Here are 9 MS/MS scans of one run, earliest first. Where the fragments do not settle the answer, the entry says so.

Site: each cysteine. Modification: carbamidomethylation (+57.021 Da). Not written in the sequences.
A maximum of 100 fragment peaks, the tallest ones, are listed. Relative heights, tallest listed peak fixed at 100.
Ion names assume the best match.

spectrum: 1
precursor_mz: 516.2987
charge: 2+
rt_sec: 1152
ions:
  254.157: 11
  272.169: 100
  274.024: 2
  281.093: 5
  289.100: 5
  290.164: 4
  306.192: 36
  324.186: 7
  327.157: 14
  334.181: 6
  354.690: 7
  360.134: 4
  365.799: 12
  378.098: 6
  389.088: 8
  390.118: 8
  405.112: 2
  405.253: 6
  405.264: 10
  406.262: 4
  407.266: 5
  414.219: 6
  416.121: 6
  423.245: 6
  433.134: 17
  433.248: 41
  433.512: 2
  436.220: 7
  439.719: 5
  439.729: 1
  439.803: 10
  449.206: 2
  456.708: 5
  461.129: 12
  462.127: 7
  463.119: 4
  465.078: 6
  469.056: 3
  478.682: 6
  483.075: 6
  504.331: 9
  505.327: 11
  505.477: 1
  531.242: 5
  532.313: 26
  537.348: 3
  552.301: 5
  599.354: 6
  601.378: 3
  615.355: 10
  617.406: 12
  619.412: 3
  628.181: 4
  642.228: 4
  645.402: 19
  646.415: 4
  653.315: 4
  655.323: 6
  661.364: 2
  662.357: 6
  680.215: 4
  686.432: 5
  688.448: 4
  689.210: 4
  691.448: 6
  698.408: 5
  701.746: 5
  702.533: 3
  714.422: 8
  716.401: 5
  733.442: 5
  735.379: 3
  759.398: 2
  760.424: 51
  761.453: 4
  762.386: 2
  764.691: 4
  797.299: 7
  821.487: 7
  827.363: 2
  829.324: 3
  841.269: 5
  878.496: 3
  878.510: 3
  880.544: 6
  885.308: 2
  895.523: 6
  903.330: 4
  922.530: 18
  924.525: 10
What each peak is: {"y(2) +PR": 272.169, "y(5) +VLD": 599.354, "y(6) +V": 698.408, "y(7)^2+ +L": 406.262, "b(3) +HT(-18.01)L": 334.181, "b(4) +V": 433.248, "b(5) +V": 532.313, "b(6) +L": 645.402, "b(7) +D": 760.424, "y(2)-H2O": 254.157, "a(3)": 306.192, "a(6)": 617.406}
Possible identities: {"HT(-18.01)LVVLDPR": "fairly confident"}

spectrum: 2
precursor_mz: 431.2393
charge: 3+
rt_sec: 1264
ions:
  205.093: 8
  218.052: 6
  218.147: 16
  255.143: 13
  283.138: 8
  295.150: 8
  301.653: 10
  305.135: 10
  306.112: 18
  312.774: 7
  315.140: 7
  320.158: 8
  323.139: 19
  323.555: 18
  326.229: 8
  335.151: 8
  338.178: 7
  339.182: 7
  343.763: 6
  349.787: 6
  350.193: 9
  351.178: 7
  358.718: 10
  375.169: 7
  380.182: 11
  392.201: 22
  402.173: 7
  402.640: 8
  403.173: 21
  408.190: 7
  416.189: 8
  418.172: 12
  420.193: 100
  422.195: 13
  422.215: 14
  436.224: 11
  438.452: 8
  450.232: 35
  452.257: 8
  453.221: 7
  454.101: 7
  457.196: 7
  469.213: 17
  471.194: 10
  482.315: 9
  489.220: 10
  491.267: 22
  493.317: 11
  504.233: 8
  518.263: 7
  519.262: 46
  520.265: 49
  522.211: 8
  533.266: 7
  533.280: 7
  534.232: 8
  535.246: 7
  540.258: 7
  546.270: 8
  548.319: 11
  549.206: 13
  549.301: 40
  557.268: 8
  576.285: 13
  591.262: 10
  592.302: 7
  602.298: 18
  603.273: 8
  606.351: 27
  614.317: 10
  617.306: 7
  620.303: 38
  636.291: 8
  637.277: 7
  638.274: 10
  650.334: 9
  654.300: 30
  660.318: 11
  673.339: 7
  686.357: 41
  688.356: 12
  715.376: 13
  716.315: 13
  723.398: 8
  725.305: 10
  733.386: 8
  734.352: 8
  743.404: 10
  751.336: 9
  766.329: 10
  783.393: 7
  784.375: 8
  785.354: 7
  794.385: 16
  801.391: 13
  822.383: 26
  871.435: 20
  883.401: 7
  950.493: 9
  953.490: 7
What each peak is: {"y(2) +AK": 218.147, "y(4) +TM": 450.232, "y(5) +V": 549.301, "y(6) +H": 686.357, "y(8) +AN": 871.435, "y(8)^2+": 436.224, "b(6)": 606.351, "b(7) +H": 743.404}
Possible identities: {"PLLPANHVTMAK": "tentative"}

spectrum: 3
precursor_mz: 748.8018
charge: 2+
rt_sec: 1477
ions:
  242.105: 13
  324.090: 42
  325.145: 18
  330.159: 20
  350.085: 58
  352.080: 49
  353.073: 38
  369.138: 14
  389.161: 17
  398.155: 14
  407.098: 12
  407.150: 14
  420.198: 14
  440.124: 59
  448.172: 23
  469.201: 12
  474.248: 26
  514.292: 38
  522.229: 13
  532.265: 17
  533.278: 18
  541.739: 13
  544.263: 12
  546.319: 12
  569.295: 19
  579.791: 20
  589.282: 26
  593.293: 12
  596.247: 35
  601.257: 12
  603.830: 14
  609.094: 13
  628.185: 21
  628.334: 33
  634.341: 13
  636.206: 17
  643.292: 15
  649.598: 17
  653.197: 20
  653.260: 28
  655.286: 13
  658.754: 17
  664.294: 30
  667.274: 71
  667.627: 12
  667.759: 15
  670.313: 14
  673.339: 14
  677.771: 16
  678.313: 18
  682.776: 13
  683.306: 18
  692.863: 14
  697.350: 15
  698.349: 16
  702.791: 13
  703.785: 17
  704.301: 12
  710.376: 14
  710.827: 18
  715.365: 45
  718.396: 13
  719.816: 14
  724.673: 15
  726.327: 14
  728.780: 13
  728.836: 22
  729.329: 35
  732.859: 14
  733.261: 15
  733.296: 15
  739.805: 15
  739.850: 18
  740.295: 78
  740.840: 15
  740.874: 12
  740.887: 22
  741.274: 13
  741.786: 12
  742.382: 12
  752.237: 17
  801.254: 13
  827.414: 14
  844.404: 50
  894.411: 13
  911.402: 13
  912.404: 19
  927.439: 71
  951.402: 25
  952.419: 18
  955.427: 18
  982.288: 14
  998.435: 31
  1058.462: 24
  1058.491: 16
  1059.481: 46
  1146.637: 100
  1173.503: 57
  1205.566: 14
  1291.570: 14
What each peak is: {"y(4)": 514.292, "y(5) +N": 628.334, "y(6) +S": 715.365, "y(7) +E": 844.404, "y(8) +T(-18.01)": 927.439, "y(9) +M": 1058.491, "y(10) +D": 1173.503, "y(11)^2+ +C": 667.274, "b(5)": 653.197, "y(6)-H2O": 697.350, "y(6)-NH3": 698.349, "y(11)-NH3^2+": 658.754, "prec-H2O^2+": 739.805, "prec-NH3^2+": 740.295, "internal-CDM": 407.098}
Possible identities: {"YCDMT(-18.01)ESNPLER": "fairly confident"}

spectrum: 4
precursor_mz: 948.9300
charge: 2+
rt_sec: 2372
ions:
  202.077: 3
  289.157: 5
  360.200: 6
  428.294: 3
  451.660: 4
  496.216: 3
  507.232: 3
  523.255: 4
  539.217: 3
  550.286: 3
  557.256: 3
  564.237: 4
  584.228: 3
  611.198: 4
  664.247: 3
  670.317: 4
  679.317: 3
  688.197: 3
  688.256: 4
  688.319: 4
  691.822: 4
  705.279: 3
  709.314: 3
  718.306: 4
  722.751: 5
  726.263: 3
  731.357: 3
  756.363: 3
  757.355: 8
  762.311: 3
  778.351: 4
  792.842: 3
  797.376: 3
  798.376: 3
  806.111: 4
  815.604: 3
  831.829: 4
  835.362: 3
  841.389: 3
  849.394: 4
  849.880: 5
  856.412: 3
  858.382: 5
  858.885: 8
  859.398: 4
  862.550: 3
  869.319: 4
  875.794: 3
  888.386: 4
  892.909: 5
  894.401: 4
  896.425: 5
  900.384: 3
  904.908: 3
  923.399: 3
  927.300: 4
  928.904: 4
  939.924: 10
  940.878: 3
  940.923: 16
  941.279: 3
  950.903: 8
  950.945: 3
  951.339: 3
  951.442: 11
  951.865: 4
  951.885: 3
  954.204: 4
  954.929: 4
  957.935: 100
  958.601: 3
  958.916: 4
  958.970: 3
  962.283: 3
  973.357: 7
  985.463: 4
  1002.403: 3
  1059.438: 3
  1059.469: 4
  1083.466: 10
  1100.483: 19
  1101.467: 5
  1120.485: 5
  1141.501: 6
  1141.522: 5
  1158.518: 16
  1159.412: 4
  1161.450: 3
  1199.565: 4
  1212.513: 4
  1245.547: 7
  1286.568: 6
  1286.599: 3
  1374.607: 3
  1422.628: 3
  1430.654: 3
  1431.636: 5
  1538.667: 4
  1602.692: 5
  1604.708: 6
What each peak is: {"y(2) +NR": 289.157, "y(3) +A": 360.200, "y(4) +Y": 523.255, "y(5) +F": 670.317, "y(6) +S": 757.355, "y(7) +V": 856.412, "y(8) +E": 985.463, "y(9) +D": 1100.483, "y(10) +V": 1199.565, "y(11) +S": 1286.599, "y(13) +GS": 1430.654, "y(15)^2+ +GN(-17.03)": 792.842, "y(16)^2+ +L": 849.394, "b(9)": 797.376, "b(14)": 1374.607, "y(9)-NH3": 1083.466, "y(17)-NH3^2+": 904.908, "b(10)-H2O": 894.401, "prec-H2O^2+": 939.924, "b(9) 13C": 798.376}
Possible identities: {"AQLGN(-17.03)GSSVDEVSFYANR": "leaning", "AQ(-17.03)LGNGSSVDEVSFYANR": "doubtful"}
Localization is not certain.

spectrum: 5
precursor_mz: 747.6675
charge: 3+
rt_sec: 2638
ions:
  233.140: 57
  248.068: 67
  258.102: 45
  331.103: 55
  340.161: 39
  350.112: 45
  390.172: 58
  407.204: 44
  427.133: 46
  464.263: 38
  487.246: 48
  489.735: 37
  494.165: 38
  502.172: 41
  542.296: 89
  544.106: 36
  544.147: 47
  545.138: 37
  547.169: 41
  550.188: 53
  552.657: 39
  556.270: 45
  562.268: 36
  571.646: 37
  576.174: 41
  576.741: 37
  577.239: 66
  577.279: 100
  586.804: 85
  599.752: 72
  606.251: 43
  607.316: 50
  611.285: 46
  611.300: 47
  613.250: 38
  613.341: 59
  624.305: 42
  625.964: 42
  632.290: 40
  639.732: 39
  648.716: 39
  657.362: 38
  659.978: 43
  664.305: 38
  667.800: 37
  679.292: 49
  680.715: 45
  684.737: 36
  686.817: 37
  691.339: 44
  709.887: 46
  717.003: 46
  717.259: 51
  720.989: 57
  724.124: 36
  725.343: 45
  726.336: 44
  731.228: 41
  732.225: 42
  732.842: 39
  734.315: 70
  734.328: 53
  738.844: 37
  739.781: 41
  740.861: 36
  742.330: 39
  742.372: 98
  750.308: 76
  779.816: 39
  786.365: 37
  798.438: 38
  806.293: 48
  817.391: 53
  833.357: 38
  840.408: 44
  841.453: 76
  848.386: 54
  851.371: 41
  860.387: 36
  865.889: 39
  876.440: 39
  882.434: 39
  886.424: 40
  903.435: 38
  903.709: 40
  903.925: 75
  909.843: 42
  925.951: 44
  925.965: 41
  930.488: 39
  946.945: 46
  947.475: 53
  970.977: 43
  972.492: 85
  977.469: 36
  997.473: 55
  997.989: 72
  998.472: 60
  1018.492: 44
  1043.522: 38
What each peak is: {"y(5)": 613.341, "y(6) +E": 742.372, "y(7) +V": 841.453, "y(8) +M": 972.492, "y(9) +A": 1043.522, "y(16)^2+": 903.435, "y(17)^2+ +S": 946.945, "y(18)^2+ +T": 997.473, "b(2) +SC": 248.068, "y(6)-NH3": 725.343, "y(10)-H2O^2+": 577.279, "b(3)-H2O": 331.103, "b(5)-H2O": 547.169, "b(8)-H2O": 806.293}
Possible identities: {"SCTSESTAFVQAMVEK(+43.01)SHAK": "doubtful"}

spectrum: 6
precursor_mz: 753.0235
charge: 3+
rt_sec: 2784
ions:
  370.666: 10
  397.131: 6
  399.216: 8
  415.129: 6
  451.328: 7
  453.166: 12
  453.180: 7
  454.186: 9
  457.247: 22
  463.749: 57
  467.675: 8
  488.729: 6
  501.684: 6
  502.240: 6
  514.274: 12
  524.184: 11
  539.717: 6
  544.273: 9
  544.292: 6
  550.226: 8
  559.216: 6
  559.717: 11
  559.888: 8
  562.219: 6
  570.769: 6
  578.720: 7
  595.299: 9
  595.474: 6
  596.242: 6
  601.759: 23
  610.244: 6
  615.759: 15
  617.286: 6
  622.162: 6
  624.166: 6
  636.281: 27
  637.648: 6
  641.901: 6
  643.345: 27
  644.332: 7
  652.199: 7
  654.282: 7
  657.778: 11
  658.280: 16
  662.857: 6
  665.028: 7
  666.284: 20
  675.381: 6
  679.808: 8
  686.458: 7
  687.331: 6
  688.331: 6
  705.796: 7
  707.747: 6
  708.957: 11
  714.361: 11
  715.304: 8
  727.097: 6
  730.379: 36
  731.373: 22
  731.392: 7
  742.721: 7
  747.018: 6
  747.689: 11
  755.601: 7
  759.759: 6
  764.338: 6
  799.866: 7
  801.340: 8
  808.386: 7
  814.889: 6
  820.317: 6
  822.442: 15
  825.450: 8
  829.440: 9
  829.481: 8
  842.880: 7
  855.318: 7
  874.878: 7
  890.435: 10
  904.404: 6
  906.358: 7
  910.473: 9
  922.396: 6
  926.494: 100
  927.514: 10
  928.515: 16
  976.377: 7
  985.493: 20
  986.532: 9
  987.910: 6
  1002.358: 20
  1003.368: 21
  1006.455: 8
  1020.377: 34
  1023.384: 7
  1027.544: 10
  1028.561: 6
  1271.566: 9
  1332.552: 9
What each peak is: {"y(4)": 457.247, "y(5) +S": 544.273, "y(6) +V": 643.345, "y(7) +S": 730.379, "y(8) +V": 829.440, "y(9) +P": 926.494, "y(9)^2+": 463.749, "y(10) +T": 1027.544, "y(10)^2+": 514.274, "y(13)^2+ +SPL": 662.857, "b(5)": 622.162, "b(9)": 1020.377, "b(10)^2+ +P": 559.216, "b(11)^2+ +L": 615.759, "b(12)^2+ +T": 666.284, "b(14)^2+ +PV": 764.338, "b(5)-H3PO4": 524.184, "b(9)-H3PO4": 922.396, "b(9)-H2O": 1002.358, "b(9)-H2O^2+": 501.684, "b(12)-H3PO4^2+": 617.286, "b(13)-H2O^2+": 705.796, "prec-H2O^3+": 747.018, "b(9)-H2O 13C": 1003.368}
Possible identities: {"MGS(+79.97)HEPTISPLTPVSVSPANR": "fairly confident"}

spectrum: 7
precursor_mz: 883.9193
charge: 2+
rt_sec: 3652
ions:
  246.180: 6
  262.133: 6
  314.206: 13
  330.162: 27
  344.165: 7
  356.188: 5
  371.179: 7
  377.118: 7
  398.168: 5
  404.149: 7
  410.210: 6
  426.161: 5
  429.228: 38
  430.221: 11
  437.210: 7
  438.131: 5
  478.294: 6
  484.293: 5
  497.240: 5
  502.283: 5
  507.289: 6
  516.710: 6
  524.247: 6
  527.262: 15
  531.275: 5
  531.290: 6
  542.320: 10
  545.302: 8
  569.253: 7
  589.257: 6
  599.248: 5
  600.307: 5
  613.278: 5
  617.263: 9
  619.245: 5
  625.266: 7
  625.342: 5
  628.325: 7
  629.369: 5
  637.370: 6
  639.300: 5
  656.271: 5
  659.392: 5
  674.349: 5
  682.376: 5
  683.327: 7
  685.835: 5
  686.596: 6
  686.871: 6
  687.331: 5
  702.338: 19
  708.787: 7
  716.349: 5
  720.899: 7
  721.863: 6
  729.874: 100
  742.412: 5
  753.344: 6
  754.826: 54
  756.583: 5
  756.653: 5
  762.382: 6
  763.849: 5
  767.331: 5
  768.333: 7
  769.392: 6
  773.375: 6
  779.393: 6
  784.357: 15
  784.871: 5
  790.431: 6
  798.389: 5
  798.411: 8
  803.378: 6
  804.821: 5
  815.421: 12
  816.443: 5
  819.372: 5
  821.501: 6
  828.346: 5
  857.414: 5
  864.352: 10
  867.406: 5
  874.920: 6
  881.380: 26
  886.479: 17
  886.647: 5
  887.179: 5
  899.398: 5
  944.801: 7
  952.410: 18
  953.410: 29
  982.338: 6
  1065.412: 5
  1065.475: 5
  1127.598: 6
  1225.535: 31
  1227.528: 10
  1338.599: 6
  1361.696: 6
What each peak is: {"y(5)": 767.331, "y(6) +N": 881.380, "y(7) +A": 952.410, "y(9) +CL": 1225.535, "y(9)^2+": 613.278, "y(10) +I": 1338.599, "b(3) +SLE": 330.162, "b(4) +V": 429.228, "b(5) +I": 542.320, "b(6) +C": 702.338, "b(7) +L": 815.421, "b(8) +A": 886.479, "y(2)-NH3": 344.165, "y(6)-NH3": 864.352, "y(8)-H2O^2+": 524.247, "a(6)": 674.349, "prec-H2O^2+": 874.920}
Possible identities: {"SLEVICLANDQYWR": "leaning"}

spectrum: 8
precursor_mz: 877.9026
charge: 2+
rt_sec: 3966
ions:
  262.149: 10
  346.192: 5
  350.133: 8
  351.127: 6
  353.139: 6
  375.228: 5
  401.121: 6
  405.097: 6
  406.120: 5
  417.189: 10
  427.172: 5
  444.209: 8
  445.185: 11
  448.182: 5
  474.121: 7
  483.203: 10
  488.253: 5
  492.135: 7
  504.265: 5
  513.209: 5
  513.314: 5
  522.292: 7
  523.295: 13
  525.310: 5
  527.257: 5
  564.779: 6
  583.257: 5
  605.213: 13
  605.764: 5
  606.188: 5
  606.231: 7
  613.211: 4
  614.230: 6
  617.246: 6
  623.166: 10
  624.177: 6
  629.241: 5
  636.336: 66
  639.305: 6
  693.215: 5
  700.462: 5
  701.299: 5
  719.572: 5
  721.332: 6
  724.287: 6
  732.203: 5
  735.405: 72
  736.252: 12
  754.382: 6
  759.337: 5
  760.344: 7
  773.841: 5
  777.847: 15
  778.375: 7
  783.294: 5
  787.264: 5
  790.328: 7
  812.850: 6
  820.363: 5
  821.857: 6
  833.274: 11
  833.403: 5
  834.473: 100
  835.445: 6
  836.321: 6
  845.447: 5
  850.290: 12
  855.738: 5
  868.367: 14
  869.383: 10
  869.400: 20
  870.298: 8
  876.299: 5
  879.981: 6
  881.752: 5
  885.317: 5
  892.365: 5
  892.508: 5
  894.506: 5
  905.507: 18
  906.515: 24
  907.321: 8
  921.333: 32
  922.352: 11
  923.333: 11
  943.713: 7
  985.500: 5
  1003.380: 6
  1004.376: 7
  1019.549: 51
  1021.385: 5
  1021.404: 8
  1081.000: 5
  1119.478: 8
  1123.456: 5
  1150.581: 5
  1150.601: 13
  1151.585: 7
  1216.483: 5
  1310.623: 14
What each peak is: {"y(2) +SR": 262.149, "y(3) +L": 375.228, "y(4) +F": 522.292, "y(5) +N": 636.336, "y(6) +V": 735.405, "y(7) +V": 834.473, "y(8) +A": 905.507, "y(9) +N": 1019.549, "y(10) +M": 1150.601, "y(11) +C": 1310.623, "y(13)^2+ +DE": 777.847, "b(4)": 445.185, "b(5) +C": 605.213, "b(6) +M": 736.252, "b(7) +N": 850.290, "b(8) +A": 921.333, "b(10) +VV": 1119.478, "y(14)-NH3^2+": 812.850, "b(4)-H2O": 427.172, "b(7)-NH3": 833.274, "b(9)-NH3": 1003.380, "b(11)-NH3": 1216.483, "prec-NH3^2+": 869.400, "internal-SDEC": 492.135, "b(9)-NH3 13C": 1004.376}
Possible identities: {"LSDECMNAVVNFLSR": "confident"}

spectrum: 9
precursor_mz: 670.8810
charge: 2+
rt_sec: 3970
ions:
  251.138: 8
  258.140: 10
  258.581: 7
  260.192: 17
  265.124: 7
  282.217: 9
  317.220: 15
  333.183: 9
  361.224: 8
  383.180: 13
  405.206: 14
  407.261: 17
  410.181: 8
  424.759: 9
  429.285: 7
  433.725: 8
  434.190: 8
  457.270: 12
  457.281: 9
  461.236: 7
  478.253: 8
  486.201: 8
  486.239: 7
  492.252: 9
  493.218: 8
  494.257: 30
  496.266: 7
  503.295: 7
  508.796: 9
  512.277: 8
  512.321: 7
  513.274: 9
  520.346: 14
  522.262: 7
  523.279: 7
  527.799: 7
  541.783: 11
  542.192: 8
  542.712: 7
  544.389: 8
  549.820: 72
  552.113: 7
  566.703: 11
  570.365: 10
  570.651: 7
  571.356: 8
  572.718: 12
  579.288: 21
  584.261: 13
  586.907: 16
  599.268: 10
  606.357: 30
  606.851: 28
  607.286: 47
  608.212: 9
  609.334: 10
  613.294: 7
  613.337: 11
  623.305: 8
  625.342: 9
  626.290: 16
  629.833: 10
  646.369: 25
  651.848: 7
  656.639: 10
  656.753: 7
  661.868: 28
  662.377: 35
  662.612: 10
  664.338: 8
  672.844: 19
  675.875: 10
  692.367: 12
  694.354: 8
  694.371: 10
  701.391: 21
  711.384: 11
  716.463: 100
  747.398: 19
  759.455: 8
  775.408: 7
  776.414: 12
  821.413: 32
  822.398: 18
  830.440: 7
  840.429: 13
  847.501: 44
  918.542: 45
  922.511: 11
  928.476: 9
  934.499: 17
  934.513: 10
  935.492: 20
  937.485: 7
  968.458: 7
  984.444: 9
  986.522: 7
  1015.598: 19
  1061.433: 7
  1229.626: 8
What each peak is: {"y(2) +IK": 260.192, "y(3) +F": 407.261, "y(4) +I": 520.346, "y(6) +PV": 716.463, "y(7) +M": 847.501, "y(8) +A": 918.542, "y(9) +P": 1015.598, "y(10)^2+ +T(-18.01)": 549.820, "y(11)^2+ +L": 606.357, "b(5)": 494.257, "b(8) +MPV": 821.413, "b(9) +I": 934.513, "b(4)-H2O": 405.206, "b(6)-H2O": 607.286, "prec-H2O^2+": 661.868, "prec-NH3^2+": 662.377, "internal-PAMPVI": 609.334}
Possible identities: {"ELT(-18.01)PAMPVIFIK": "fairly confident"}

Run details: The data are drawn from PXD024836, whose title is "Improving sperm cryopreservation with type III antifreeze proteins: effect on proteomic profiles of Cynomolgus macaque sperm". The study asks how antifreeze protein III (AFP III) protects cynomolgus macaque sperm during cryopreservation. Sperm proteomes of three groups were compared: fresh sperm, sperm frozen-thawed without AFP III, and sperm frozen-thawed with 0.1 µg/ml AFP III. The sample: organism: Macaca fascicularis; material: sperm. Digest: trypsin. Spectrometer: timsTOF Pro.